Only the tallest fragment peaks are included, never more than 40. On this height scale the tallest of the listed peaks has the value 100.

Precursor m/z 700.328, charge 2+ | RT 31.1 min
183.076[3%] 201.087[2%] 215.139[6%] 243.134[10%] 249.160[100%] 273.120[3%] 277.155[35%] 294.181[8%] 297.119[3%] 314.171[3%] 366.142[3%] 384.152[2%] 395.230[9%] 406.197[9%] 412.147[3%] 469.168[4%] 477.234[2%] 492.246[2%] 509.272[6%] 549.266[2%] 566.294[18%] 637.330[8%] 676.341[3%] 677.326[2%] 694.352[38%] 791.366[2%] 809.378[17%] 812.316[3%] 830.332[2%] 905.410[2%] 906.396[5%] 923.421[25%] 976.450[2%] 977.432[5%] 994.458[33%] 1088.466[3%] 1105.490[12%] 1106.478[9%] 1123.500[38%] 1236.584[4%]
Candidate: YLEANDGAGNTFK
Posterior probability: 0.99
Formula: C61H90N16O22 | Calculated mass: 1398.6416 Da | Backbone bonds with an ion: 11 of 12 | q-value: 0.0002 | Species: Chlorobaculum tepidum
Fragment matches: 294.181 y2 | 395.230 y3 | 509.272 y4 | 566.294 y5 | 637.330 y6 | 694.352 y7 | 809.378 y8 | 923.421 y9 | 994.458 y10 | 1123.500 y11 | 1236.584 y12 | 277.155 b2 | 406.197 b3 | 477.234 b4 | 1106.478 b11 | 492.246 y4-17 | 549.266 y5-17 | 676.341 y7-18 | 677.326 y7-17 | 791.366 y8-18 | 905.410 y9-18 | 906.396 y9-17 | 976.450 y10-18 | 977.432 y10-17 | 1105.490 y11-18 | 1088.466 b11-18 | 249.160 a2 | 183.076 internal EA-18 | 201.087 internal EA | 215.139 internal LE-28 | 243.134 internal LE | 273.120 internal GNT | 314.171 internal LEA

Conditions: The sample analysed here came from Chlorobaculum tepidum TLS. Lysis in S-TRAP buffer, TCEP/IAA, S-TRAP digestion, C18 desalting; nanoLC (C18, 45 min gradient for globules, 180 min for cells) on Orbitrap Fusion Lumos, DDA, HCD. Digested with trypsin. Fragmentation technique: HCD.